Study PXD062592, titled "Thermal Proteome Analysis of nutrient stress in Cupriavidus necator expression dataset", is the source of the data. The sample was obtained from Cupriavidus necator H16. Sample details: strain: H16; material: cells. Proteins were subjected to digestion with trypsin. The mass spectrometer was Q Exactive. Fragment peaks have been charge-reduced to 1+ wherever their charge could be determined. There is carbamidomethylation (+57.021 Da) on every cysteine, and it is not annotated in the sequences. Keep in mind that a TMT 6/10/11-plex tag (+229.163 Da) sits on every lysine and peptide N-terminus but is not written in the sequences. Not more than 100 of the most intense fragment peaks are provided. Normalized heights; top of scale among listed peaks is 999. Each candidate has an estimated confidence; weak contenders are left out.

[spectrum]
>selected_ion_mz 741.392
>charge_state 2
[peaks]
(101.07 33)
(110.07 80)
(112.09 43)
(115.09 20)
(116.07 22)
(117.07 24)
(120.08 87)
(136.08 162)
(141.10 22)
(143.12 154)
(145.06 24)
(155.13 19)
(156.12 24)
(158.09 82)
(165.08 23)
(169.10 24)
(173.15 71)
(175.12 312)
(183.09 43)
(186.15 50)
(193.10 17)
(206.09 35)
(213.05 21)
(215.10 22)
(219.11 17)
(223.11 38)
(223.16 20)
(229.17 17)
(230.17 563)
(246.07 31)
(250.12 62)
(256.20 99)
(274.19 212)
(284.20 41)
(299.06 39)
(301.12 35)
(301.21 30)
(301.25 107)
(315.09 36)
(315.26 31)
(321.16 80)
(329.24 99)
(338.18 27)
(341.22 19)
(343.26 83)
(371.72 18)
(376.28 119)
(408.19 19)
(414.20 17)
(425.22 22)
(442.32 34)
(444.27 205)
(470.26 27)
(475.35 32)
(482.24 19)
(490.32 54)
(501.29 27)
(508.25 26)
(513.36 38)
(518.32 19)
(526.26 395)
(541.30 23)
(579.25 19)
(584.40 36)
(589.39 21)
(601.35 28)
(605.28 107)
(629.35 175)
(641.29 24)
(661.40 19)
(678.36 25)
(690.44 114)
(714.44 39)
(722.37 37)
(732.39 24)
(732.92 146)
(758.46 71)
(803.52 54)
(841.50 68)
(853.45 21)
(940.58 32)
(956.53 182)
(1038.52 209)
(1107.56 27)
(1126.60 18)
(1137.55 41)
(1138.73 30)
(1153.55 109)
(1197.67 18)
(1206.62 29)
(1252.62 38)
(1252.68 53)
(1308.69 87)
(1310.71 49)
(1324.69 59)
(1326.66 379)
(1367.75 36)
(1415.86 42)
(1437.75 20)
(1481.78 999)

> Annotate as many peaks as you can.
175.12  y1 +R
338.18  y2 +Y
425.22  y3 +S
526.26  y4 +T
641.29  y5 +D
853.45  y7 +LV
1038.52  y9 +GQ
1153.55  y10 +D
329.24  b1 +V
444.27  b2 +D
501.29  b3 +G
629.35  b4 +Q
841.50  b6 +LV
956.53  b7 +D
158.09  y1-NH3
321.16  y2-NH3
408.19  y3-NH3
508.25  y4-H2O
1126.60  b9-H2O
301.25  a1
601.35  a4
732.39  parent-H2O++
1481.78  parent
301.12  int(DGQ)
341.22  int(QLV)
414.20  int(DGQL)
101.07  imm Q
112.09  imm R-NH3
136.08  imm Y
230.17  cleaved tag

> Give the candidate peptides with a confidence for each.
VDGQLVDTSYR
Certainty: very high, 99%

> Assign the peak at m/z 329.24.
The signal at m/z 329.24 corresponds to b1, namely the first residue (V), charge 1+.

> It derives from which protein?
Threonine--tRNA ligase (thrS, Q0KBZ3), residues 40 to 50.

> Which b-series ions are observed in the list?
b1, b2, b3, b4, b6 and b7.